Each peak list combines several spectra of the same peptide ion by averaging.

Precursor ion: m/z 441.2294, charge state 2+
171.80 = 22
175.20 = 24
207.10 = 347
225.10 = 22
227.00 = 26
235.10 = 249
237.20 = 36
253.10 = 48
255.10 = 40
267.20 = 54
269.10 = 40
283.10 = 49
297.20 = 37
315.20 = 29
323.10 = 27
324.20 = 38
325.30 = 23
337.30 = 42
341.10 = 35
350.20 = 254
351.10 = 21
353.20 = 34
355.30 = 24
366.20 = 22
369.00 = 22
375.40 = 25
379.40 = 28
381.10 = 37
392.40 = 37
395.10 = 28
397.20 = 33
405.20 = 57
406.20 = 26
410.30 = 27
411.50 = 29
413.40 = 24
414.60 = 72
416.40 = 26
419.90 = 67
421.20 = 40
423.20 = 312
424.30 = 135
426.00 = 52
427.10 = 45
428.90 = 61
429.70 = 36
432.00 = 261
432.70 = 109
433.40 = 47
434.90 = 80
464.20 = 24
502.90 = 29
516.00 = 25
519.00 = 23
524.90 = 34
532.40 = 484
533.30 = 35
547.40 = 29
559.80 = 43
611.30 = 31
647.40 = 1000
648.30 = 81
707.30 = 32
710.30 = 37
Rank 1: SFDPFLR, more likely than not
Ions assigned: 175.20 is y1+; 532.40 is y4+; 647.40 is y5+; 235.10 is b2+; 350.20 is b3+; 707.30 is b6+; 207.10 is a2+; 432.00 is parent-H2O++; 351.10 is b3+ isotope; 533.30 is y4+ isotope; 648.30 is y5+ isotope

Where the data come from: The sample analysed here came from Schizosaccharomyces pombe. For these spectra the fragmentation method was CID. Fragment tolerance: 0.5 m/z.